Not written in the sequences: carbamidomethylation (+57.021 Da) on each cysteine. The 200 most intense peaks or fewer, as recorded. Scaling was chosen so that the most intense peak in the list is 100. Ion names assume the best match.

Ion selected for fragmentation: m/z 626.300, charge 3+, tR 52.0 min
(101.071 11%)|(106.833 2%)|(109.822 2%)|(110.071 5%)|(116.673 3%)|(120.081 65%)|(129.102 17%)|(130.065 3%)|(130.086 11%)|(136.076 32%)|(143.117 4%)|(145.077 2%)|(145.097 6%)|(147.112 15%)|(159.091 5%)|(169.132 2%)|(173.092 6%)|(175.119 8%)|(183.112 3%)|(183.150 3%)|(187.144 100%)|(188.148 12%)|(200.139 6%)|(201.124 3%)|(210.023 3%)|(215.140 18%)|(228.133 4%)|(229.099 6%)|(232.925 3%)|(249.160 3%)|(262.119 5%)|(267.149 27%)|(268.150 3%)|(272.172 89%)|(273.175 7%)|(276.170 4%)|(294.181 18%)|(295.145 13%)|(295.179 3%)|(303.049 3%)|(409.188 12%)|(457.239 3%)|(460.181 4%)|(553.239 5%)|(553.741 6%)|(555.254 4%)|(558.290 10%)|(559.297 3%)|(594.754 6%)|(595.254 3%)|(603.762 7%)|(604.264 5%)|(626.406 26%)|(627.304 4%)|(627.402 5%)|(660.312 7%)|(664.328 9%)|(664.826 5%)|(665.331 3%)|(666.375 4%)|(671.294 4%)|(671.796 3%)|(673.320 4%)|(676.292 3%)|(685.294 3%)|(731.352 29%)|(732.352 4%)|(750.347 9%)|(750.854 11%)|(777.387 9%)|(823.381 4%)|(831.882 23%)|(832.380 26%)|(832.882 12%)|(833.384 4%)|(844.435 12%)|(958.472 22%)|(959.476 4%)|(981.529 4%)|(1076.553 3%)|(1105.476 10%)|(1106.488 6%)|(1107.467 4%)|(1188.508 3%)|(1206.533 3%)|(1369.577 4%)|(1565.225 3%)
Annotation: 147.11 [y1], 294.18 [y2], 457.24 [y3], 558.29 [y4], 673.32 [y5], 664.33 [y10++], 750.35 [y12++], 831.88 [y13++], 215.14 [b2], 660.31 [b11++], 129.10 [y1-H2O], 130.09 [y1-NH3], 276.17 [y2-H2O], 823.38 [y13-NH3++], 187.14 [a2], 110.07 [Imm-H], 120.08 [Imm-F], 136.08 [Imm-Y], 188.15 [a2 M+1], 559.30 [y4 M+1], 664.83 [y10++ M+1], 665.33 [y10++ M+2], 750.85 [y12++ M+1], 832.38 [y13++ M+1], 832.88 [y13++ M+2], 833.38 [y13++ M+3]
Best hit: TLYGDHDRFVDTYFK - 99%
Measured neutral mass: 1875.878 Da

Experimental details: Protease used: trypsin.